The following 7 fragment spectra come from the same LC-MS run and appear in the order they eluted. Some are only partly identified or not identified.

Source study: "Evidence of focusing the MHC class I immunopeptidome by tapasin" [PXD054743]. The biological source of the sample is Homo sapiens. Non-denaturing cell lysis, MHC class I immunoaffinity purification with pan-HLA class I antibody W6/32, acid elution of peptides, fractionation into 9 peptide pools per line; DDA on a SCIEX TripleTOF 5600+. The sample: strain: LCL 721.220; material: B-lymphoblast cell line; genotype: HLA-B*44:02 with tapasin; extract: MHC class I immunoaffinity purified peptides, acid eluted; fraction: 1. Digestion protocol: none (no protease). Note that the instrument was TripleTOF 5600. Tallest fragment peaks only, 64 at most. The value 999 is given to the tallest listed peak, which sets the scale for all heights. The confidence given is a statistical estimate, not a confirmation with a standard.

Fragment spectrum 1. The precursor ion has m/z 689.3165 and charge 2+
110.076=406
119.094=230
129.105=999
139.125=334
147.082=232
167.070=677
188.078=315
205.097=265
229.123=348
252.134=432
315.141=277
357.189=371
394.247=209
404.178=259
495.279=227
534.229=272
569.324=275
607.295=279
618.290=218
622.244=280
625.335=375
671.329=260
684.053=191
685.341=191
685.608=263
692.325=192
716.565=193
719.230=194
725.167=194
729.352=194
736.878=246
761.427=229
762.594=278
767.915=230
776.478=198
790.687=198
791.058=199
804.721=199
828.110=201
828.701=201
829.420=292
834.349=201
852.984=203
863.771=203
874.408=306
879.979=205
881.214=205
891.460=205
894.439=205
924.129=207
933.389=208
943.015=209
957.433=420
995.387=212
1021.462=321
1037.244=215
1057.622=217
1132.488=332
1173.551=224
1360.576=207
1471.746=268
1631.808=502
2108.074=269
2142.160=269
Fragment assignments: 205.097 (y1 +W), 618.290 (y4 +REQ), 874.408 (y6 +QQ), 1021.462 (y7 +M(ox)), 1173.551 (b9), 1132.488 (y8-17)
Best candidate: VEQM(ox)QQREQW - toss-up

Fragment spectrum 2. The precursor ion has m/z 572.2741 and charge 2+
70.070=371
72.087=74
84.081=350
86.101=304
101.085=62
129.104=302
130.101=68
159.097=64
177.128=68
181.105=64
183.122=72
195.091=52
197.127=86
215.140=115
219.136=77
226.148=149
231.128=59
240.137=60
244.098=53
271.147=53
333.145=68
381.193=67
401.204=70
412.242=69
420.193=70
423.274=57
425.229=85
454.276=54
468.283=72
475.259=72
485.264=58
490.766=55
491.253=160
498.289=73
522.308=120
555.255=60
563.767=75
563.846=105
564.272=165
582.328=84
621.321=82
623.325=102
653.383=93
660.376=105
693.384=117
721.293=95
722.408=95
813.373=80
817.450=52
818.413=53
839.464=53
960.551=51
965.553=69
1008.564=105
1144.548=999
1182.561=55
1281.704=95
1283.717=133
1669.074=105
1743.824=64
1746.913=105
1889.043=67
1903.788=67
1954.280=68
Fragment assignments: none
Best candidate: no reliable match

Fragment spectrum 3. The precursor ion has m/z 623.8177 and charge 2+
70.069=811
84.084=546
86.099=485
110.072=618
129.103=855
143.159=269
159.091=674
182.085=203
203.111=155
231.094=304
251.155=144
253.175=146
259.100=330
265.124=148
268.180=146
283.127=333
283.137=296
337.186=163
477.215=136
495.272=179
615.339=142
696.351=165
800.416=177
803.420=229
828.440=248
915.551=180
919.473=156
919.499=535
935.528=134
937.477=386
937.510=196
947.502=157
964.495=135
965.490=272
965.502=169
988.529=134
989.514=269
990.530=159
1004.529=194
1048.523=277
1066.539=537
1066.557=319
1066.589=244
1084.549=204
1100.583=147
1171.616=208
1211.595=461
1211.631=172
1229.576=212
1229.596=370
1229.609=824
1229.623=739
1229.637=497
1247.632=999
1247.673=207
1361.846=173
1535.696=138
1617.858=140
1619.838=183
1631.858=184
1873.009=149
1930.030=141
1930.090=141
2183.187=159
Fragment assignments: none
Best candidate: no peptide assigned

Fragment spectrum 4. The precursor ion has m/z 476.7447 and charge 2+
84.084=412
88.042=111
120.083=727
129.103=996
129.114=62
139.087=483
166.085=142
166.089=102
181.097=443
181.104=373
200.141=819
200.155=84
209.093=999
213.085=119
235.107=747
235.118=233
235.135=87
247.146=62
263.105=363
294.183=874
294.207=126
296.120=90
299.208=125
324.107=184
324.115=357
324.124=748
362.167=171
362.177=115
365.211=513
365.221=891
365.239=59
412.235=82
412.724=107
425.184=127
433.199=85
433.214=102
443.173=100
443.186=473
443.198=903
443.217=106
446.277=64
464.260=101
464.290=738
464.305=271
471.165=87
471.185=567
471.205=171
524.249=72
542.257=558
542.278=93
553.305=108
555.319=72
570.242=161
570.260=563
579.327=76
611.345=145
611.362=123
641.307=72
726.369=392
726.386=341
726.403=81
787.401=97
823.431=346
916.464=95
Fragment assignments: 166.085 (y1 +F), 294.183 (y2 +K), 365.221 (y3 +A), 464.290 (y4 +V), 611.362 (y5 +F), 726.386 (y6 +D), 823.431 (y7 +P), 787.401 (b7), 446.277 (y4-18), 209.093 (b2-18), 324.124 (b3-18), 471.185 (b4-18), 570.260 (b5-18), 299.208 (int. VAK), 433.214 (int. DFVA), 120.083 (immonium F)
Best candidate: EPDFVAKF - near certain
Modified residues: none | From protein: Uncharacterized protein C14orf119 (C14orf119, Q9NWQ9) | Order not fixed by the main ion series: none

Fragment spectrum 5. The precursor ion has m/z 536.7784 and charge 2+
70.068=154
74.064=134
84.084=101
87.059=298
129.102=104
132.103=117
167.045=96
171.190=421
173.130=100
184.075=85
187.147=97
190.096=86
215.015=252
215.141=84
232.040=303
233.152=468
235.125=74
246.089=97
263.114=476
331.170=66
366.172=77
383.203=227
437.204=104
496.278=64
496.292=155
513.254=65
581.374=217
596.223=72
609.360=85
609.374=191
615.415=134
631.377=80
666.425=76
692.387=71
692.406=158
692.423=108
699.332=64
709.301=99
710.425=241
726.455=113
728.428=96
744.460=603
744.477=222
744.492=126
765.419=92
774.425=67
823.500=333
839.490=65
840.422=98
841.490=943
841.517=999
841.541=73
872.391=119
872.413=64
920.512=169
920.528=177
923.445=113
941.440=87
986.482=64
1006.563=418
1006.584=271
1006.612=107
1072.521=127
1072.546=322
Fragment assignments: none
Best candidate: none found

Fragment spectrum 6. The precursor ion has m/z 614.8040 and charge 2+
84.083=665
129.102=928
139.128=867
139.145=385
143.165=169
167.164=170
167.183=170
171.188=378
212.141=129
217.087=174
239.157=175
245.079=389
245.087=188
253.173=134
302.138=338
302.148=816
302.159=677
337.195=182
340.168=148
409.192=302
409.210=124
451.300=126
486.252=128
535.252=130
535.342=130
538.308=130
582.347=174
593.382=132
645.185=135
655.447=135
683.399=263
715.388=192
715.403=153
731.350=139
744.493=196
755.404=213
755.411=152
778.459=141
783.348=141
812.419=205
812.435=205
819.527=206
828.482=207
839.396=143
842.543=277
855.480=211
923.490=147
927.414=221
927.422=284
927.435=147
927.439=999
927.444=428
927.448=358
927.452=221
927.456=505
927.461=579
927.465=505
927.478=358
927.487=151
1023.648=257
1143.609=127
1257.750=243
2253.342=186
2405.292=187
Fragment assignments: 302.148 (y2 +PW), 245.079 (b2 +DE), 755.404 (b6), 812.419 (b7 +G), 927.452 (b8 +D)
Best candidate: DELRLQGDPW - toss-up

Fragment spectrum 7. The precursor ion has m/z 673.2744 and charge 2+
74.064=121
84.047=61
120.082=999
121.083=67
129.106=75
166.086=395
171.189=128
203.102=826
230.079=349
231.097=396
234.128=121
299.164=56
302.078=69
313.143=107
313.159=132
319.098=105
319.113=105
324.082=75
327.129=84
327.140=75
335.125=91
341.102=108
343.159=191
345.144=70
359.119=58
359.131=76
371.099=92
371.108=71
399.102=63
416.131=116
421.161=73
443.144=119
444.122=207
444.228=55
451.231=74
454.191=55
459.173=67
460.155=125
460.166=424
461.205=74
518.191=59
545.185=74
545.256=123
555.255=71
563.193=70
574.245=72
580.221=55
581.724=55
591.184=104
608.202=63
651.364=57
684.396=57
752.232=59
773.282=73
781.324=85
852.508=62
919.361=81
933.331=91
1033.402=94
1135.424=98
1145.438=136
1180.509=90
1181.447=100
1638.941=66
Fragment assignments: none
Best candidate: unknown